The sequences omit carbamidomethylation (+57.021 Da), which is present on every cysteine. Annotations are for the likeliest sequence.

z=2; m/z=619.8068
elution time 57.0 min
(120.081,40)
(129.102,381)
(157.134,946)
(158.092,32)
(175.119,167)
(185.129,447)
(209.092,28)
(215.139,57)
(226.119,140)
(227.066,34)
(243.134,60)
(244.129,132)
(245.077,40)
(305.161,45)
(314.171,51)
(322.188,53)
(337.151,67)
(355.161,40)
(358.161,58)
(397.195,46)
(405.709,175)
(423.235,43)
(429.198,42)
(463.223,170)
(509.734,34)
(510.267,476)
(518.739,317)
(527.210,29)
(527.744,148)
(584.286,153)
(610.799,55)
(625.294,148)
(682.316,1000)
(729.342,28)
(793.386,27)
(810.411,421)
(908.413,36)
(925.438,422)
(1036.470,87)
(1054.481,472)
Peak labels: 120.081 -> Imm-F; 157.134 -> a2; 158.092 -> y1-NH3; 175.119 -> y1; 185.129 -> b2; 215.139 -> internal LE-CO; 227.066 -> internal ED-H2O; 243.134 -> internal LE; 244.129 -> internal DK; 245.077 -> internal ED; 305.161 -> y2-NH3; 314.171 -> b3; 322.188 -> y2; 358.161 -> internal LED; 397.195 -> y7-NH3(2+); 405.709 -> y7(2+); 423.235 -> y3; 429.198 -> b4; 463.223 -> y8(2+); 510.267 -> y4; 518.739 -> y9-H2O(2+); 527.744 -> y9(2+); 584.286 -> y10(2+); 610.799 -> prec-H2O(2+); 625.294 -> y5; 682.316 -> y6; 729.342 -> b7; 793.386 -> y7-NH3; 810.411 -> y7; 908.413 -> y8-NH3; 925.438 -> y8; 1036.470 -> y9-H2O; 1054.481 -> y9
Proposed sequence: ALEDKGDSTFR (99%)
Chemical formula: C52H83N15O20
Error: +4.2 ppm
Bonds covered: 10 of 10
From protein: Filamin-C (FLNC, Q14315)
Position in protein: 427-437
Organism: Homo sapiens

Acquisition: The sample material stems from Homo sapiens. Recorded for this sample: clinical group: histologically normal; time: adult; material: gallbladder; extract: basic reversed-phase peptide fractionation; method: basic reversed-phase fractionation, LTQ Orbitrap Elite; fraction: 19. Fragmentation | HCD.